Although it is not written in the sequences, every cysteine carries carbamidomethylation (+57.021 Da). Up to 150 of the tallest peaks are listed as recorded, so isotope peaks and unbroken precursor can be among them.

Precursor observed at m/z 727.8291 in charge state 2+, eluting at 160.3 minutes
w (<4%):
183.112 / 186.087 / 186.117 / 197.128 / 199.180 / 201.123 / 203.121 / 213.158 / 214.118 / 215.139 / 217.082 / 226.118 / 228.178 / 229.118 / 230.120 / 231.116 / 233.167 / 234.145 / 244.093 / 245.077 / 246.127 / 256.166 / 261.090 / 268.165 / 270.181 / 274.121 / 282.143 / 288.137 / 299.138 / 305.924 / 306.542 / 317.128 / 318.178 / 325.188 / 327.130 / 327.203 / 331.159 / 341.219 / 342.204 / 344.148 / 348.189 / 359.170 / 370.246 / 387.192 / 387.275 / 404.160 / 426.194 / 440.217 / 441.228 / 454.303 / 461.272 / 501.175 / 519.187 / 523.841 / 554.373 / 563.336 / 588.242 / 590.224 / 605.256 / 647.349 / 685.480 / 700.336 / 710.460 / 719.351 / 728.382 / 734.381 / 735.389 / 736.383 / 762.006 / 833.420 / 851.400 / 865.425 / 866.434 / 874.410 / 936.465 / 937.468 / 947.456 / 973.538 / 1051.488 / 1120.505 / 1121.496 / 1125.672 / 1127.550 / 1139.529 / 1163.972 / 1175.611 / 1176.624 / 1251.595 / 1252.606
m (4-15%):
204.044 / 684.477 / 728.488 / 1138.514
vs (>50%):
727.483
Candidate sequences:
- (carb)-CISDAMSWLNSK, probability 99%
PTMs: carbamylation on the N-terminus
Mass error: +7.3 ppm
Matched intensity: 23%
Source protein: Heat shock 70 kDa protein 4L (HSPA4L, O95757)
Protein positions: 740-751
Organism: Homo sapiens
Peak identities: 204.04 -> b(1), 1138.51 -> y(10), 734.38 -> y(6), 1251.60 -> y(11), 348.19 -> y(3), 936.47 -> y(8), 865.43 -> y(7), 317.13 -> b(2), 1051.49 -> y(9), 647.35 -> y(5), 461.27 -> y(4), 201.12 -> int(IS), 590.22 -> b(5), 1252.61 -> y(11) M+1, 519.19 -> b(4), 937.47 -> y(8) M+1, 1120.51 -> y(10)-H2O, 735.39 -> y(6) M+1, 234.15 -> y(2), 274.12 -> int(SW), 501.18 -> b(4)-H2O, 866.43 -> y(7) M+1, 331.16 -> y(3)-NH3, 404.16 -> b(3), 183.11 -> int(IS-H2O)

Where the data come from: Source species: Homo sapiens. Sample conditions: run type: fraction series; material: cell lysate tryptic digest; method: 2D SCX-RP UHPLC-MS/MS, long gradients; fraction: SCX flow-through. Digestion was done with trypsin. Peptide fragmentation: HCD.